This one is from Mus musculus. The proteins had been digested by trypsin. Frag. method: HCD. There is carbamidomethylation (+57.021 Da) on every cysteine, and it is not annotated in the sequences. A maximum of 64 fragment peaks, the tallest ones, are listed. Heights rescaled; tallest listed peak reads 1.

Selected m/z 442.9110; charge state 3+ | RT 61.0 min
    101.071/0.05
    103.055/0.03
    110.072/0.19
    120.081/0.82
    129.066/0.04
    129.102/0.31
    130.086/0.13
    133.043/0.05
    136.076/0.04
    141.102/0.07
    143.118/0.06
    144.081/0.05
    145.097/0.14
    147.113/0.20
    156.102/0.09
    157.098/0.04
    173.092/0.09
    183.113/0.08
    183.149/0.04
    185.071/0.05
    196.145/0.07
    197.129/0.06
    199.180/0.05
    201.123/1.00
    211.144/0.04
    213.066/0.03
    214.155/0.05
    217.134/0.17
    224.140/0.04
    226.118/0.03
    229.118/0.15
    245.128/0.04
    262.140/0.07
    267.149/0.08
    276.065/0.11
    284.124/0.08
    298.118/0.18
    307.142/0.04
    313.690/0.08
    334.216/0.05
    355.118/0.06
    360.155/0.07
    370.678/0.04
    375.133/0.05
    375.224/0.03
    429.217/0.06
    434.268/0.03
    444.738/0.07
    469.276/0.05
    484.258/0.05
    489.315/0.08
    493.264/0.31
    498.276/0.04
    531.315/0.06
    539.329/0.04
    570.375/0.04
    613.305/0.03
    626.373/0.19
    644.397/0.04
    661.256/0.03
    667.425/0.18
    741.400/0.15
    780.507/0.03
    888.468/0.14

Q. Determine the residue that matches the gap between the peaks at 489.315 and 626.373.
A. The peaks are 137.058 apart, matching histidine (H) with residue mass 137.059.

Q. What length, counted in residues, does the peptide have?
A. Its length is 11 residues.

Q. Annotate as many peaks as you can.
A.
147.113	y1
489.315	y4
626.373	y5
313.690	y5 2+
741.400	y6
888.468	y7
444.738	y7 2+
493.264	y8 2+
229.118	b2
129.102	y1-H2O
130.086	y1-NH3
484.258	y8-H2O 2+
201.123	a2
183.149	internal-LP-CO
211.144	internal-LP
217.134	internal-PF-CO
245.128	internal-PF
360.155	internal-PFD
110.072	Imm-H
120.081	Imm-F

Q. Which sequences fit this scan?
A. DILPFDHSRVK
Posterior probability: 99%

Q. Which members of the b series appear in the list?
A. b2.